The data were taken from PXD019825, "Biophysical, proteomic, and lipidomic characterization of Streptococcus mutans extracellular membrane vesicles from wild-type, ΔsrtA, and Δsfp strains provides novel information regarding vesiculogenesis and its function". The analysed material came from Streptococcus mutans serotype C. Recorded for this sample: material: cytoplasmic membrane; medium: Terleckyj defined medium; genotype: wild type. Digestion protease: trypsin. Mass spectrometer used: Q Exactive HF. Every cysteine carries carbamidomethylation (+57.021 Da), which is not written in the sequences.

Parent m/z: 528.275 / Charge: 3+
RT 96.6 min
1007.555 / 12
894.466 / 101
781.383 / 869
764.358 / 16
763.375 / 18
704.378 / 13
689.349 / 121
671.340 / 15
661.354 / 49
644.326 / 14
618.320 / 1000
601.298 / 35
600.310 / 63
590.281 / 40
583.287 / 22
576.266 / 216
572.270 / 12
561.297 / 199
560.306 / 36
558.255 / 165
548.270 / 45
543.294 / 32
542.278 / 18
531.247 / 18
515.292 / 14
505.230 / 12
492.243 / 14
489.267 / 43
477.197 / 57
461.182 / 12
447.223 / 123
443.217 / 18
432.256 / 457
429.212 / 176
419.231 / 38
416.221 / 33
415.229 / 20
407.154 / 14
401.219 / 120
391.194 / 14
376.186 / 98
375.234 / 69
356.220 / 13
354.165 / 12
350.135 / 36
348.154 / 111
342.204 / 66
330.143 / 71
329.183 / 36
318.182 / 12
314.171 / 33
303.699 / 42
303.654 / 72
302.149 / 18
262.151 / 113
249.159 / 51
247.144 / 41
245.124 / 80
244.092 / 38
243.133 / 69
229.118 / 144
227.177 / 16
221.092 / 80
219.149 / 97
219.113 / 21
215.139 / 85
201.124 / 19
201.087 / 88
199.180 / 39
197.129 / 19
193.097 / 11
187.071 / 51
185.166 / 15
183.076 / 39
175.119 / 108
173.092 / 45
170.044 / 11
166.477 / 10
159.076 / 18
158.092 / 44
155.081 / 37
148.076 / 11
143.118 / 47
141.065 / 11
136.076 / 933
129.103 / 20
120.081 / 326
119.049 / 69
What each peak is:
175.12 → y(1) +R
262.15 → y(2) +S
375.23 → y(3) +I
432.26 → y(4) +G
561.30 → y(5) +E
618.32 → y(6) +G
781.38 → y(7) +Y
391.19 → y(7)++
894.47 → y(8) +I
1007.56 → y(9) +I
201.09 → b(2) +EA
348.15 → b(3) +F
447.22 → b(4) +V
576.27 → b(5) +E
689.35 → b(6) +I
158.09 → y(1)-NH3
245.12 → y(2)-NH3
415.23 → y(4)-NH3
600.31 → y(6)-H2O
601.30 → y(6)-NH3
763.38 → y(7)-H2O
764.36 → y(7)-NH3
183.08 → b(2)-H2O
330.14 → b(3)-H2O
429.21 → b(4)-H2O
558.26 → b(5)-H2O
671.34 → b(6)-H2O
173.09 → a(2)
419.23 → a(4)
548.27 → a(5)
661.35 → a(6)
159.08 → internal GE-CO
187.07 → internal GE
193.10 → internal YG-CO
199.18 → internal II-CO
201.12 → internal IS
215.14 → internal EI-CO
219.11 → internal AF
219.15 → internal FV-CO
221.09 → internal YG
227.18 → internal II
229.12 → internal VE
243.13 → internal EI
244.09 → internal GEG
247.14 → internal FV
318.18 → internal AFV
342.20 → internal VEI
350.14 → internal YGE
356.22 → internal EII
376.19 → internal FVE
407.15 → internal YGEG
489.27 → internal FVEI
120.08 → F immonium
136.08 → Y immonium
Best candidate: EAFVEIIYGEGISR
How sure: firm, 99%
Formula: C72H111N17O23; Explained intensity: 87%; Bonds covered: 12 of 13; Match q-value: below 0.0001; Protein match: Protein RecA (recA, P27624); Location: 274-287; Species: Streptococcus mutans; Neutral mass: 1581.803 Da